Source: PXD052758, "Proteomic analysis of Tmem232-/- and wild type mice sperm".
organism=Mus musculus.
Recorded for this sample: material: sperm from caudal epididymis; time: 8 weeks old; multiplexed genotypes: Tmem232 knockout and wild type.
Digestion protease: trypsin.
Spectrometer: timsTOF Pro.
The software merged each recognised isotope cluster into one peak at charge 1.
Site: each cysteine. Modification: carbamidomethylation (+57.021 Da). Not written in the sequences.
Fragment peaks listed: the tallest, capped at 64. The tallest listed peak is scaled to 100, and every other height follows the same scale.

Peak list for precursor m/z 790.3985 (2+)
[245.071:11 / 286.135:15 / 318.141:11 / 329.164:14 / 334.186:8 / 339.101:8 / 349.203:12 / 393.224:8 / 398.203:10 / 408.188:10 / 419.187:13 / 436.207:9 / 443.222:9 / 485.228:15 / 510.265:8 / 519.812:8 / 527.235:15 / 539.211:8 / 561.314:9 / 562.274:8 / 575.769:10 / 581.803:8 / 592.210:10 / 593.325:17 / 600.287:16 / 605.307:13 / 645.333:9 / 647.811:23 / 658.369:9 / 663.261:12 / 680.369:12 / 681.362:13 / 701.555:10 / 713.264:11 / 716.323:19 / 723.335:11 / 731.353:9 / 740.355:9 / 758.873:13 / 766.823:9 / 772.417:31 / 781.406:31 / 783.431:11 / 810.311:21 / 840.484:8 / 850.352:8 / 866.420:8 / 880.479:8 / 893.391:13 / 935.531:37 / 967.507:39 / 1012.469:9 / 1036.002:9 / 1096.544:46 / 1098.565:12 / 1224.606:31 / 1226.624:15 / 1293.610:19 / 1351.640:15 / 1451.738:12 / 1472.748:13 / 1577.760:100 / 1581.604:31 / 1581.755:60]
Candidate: GAQVQESVTSPFTTK, near certain, 99%
Monoisotopic mass: 1578.7890 Da; Error: -4.1 ppm; Explained intensity: 20%; Cleavages seen: 9 of 14; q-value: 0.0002; Species: Mus musculus; Measured neutral mass: 1578.782 Da
What each peak is: y10 at 1096.544 | y9 at 967.507 | y11 at 1224.606 | y7 at 781.406 | y5 at 593.325 | y3 at 349.203 | y13 at 1451.738 | y6 at 680.369 | y8 at 880.479